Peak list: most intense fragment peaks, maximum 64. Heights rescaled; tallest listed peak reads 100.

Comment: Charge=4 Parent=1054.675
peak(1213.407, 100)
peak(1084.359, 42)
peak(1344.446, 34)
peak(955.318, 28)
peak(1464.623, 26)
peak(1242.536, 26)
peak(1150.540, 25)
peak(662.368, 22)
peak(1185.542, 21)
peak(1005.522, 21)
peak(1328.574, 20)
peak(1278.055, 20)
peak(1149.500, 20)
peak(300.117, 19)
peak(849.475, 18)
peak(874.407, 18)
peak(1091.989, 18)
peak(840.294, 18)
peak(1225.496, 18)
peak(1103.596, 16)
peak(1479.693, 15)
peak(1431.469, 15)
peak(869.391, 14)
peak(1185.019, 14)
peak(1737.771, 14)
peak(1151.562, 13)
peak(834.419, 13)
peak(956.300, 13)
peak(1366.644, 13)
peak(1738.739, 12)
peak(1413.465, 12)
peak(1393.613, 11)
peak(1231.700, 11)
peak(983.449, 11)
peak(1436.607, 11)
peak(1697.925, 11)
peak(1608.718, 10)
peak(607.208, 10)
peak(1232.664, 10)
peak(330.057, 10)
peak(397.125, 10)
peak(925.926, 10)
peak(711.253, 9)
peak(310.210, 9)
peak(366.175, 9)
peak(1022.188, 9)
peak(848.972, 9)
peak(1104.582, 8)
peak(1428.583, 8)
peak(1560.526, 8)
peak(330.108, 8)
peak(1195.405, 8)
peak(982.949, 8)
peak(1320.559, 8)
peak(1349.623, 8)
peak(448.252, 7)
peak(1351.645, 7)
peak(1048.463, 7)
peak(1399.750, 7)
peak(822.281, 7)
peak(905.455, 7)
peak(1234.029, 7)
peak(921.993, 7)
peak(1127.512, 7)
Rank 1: DLHDDDEDEEMSETADADSMNIEESNQGSTAGDHLQHK (confidence 0.99)
Mods: none
Elemental formula: C165H251N49O77S2
Share of listed intensity explained: 61%
Bonds covered: 24 of 37
Neutral mass: 4214.671 Da
Order not fixed by the main ion series: D1-H3, S25-Q27, G28-T30, G32-D33, H34-K38
Assigned peaks:
mz,ion
662.368,y5
834.419,y7 +GD
905.455,y8 +A
1150.540,y11 +GST
1479.693,y14 +SNQ
1608.718,y15 +E
1737.771,y16 +E
869.391,y16(2+)
925.926,y17(2+) +I
982.949,y18(2+) +N
1048.463,y19(2+) +M
1091.989,y20(2+) +S
1149.500,y21(2+) +D
1185.019,y22(2+) +A
1242.536,y23(2+) +D
1278.055,y24(2+) +A
1328.574,y25(2+) +T
1436.607,y27(2+) +SE
366.175,b3 +DLH
711.253,b6 +DDD
840.294,b7 +E
955.318,b8 +D
1084.359,b9 +E
1213.407,b10 +E
607.208,b10(2+)
1344.446,b11 +M
1431.469,b12 +S
1560.526,b13 +E
1234.029,y23-NH3(2+)
822.281,b7-H2O
1195.405,b10-H2O
1413.465,b12-H2O
983.449,y18(2+)+i

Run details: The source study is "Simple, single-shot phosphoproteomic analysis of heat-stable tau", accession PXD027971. Species in the dataset: Macaca mulatta and Rattus norvegicus. Protease for the digest: trypsin. Mass spectrometer used: Q Exactive.